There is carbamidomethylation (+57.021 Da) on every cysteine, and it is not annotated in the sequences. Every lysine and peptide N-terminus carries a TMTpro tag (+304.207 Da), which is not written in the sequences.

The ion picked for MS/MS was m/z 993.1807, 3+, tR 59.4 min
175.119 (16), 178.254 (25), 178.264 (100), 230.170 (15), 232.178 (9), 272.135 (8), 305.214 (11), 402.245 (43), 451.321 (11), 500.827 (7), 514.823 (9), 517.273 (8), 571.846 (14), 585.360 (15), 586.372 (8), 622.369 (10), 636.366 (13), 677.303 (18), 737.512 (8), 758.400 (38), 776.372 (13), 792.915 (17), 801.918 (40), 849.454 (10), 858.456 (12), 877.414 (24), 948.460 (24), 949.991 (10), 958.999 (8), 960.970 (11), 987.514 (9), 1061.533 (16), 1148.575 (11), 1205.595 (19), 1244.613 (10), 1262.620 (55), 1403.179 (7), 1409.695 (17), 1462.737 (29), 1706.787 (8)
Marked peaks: {"175.119": "y1", "402.245": "y3", "517.273": "y4", "677.303": "y5", "776.372": "y6", "877.414": "y7", "948.460": "y8", "1061.533": "y9", "1148.575": "y10", "1205.595": "y11", "1262.620": "y12", "1462.737": "y14", "1706.787": "y16", "737.512": "b1", "514.823": "b3^2", "571.846": "b4^2", "636.366": "b5^2", "758.400": "b7^2", "801.918": "b8^2", "858.456": "b9^2", "958.999": "b12^2", "272.135": "y2-NH3", "1244.613": "y12-H2O", "792.915": "b8-H2O^2", "849.454": "b9-H2O^2", "949.991": "b12-H2O^2", "987.514": "precursor-NH3^3", "305.214": "whole tag"}
ID: KYQNEEDSLGGSLATVCDINR (confidence 0.99)
Explained intensity: 68% | Backbone bonds with an ion: 17 of 20 | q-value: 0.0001 | Protein: 2-methoxy-6-polyprenyl-1,4-benzoquinol methylase, mitochondrial (Coq5, Q9CXI0) | Residues: 154-174 | Measured neutral mass: 2976.520 Da | Residues the ladder does not order: Y2-Q3, E6-D7, I19-N20

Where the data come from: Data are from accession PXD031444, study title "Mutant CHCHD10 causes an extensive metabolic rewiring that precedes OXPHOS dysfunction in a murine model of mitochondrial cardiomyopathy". The sample comes from Mus musculus. The sample: material: heart. The peptides result from digestion with trypsin. These are HCD spectra acquired on Orbitrap Fusion Lumos.